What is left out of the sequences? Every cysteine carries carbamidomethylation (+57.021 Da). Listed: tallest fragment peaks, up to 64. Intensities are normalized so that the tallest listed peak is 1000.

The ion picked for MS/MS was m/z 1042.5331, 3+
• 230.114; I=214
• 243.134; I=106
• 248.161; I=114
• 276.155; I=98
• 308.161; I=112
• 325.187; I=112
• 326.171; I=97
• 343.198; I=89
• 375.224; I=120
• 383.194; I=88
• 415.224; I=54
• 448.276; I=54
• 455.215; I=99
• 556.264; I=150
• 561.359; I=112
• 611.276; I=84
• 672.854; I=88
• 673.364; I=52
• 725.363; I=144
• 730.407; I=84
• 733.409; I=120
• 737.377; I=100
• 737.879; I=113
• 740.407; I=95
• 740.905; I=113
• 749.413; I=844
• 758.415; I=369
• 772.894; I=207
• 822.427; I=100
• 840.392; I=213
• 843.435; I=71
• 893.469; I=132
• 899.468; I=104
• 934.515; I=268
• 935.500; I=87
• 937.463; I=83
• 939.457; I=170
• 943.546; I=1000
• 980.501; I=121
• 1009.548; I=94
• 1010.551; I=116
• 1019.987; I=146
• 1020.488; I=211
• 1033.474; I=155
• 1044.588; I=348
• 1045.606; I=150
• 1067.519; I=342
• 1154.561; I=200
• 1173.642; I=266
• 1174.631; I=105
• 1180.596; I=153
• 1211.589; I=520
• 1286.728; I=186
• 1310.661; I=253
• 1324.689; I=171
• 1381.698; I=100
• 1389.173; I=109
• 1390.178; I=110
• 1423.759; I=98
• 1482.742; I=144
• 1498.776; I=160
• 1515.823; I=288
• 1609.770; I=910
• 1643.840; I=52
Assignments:
276.155: y2
375.224: y3
730.407: y6
893.469: y7
980.501: y8
1154.561: y10
1211.589: y11
1310.661: y12
1381.698: y13
1482.742: y14
934.515: b8
672.854: b12++
737.377: b13++
772.894: b14++
1643.840: b15
822.427: b15++
899.468: b17-H2O++
343.198: int(AVTA)
611.276: int(PQNAEA)
737.879: b13++ 13C
Interpretation: LLHGWLVDPQNAEAVTAVGSSSYNQLVEK (confidence 0.99)
PTMs: none
Molecular formula: C139H217N37O45
Precursor mass error: -1.7 ppm
Intensity explained: 25%
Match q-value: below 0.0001

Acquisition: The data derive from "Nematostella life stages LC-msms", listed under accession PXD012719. Source species: Nematostella vectensis. The protease used was trypsin. Acquired on Q Exactive with HCD.